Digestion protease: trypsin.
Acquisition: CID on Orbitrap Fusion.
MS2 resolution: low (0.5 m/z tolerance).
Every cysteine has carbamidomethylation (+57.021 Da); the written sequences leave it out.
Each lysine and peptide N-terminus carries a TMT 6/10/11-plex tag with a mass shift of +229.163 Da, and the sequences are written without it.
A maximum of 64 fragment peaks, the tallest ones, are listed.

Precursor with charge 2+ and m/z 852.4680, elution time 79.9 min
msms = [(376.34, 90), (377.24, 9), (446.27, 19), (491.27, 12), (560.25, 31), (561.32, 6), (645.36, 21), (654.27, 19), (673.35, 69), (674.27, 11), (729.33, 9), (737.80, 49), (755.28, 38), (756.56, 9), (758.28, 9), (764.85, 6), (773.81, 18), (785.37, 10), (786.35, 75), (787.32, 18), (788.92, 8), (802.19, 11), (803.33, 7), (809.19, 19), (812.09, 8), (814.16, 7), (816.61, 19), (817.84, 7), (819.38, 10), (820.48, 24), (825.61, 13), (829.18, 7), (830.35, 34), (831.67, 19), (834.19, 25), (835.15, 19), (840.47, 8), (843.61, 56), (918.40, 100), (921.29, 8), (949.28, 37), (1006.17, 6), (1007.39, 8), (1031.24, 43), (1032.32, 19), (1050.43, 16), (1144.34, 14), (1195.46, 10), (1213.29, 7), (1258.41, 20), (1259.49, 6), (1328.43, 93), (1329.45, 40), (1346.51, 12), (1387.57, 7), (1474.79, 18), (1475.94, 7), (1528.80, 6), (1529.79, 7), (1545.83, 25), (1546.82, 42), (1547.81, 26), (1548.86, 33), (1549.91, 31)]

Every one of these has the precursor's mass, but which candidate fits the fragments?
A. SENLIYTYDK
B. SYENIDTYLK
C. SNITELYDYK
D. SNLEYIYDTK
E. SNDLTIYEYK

Selected: A, SENLIYTYDK.

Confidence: high
Ions assigned: y1 376.34; y1 M+1 377.24; b2 446.27; y2 491.27; b3 560.25; b3 M+1 561.32; a4 645.36; y3 654.27; b4 673.35; b4 M+1 674.27; y4 755.28; b5 786.35; b5 M+1 787.32; precursor-H2O^2 843.61; y5 918.40; b6 949.28; y6 1031.24; y6 M+1 1032.32; b7 1050.43; y7 1144.34; b8-H2O 1195.46; b8 1213.29; y8 1258.41; y8 M+1 1259.49; b9 1328.43; b9 M+1 1329.45; y9 1387.57